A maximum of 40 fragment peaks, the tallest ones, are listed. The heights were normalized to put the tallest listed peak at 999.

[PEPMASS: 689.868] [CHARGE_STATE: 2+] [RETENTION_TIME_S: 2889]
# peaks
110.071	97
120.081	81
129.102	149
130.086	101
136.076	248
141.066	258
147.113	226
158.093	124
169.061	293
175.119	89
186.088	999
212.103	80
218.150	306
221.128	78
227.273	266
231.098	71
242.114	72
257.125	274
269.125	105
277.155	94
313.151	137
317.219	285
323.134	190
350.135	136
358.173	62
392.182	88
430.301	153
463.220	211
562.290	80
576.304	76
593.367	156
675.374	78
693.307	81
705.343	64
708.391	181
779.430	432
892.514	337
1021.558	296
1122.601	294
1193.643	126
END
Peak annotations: 129.102 is y1-18, 130.086 is y1-17, 136.076 is Imm-Y, 147.113 is y1, 158.093 is a2, 169.061 is b2-17, 186.088 is b2, 218.150 is y2, 231.098 is int TE, 257.125 is b3, 277.155 is int YL, 317.219 is y3, 350.135 is int ADY, 358.173 is b4, 392.182 is int DYL, 430.301 is y4, 463.220 is int LADY, 593.367 is y5, 708.391 is y6, 779.430 is y7, 892.514 is y8, 1021.558 is y9, 1122.601 is y10, 1193.643 is y11
Leading candidate: ANATELADYLVAK
Chance of being right: 0.99
Could also be: none in contention
Calculated monoisotopic mass: 1377.7140 Da
Share of listed intensity explained: 75%
Cleavages seen: 11 of 12
Observed mass: 1377.721 Da
Order not fixed by the main ion series: A1-N2

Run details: The digesting enzyme was trypsin. Method used for fragmentation: HCD.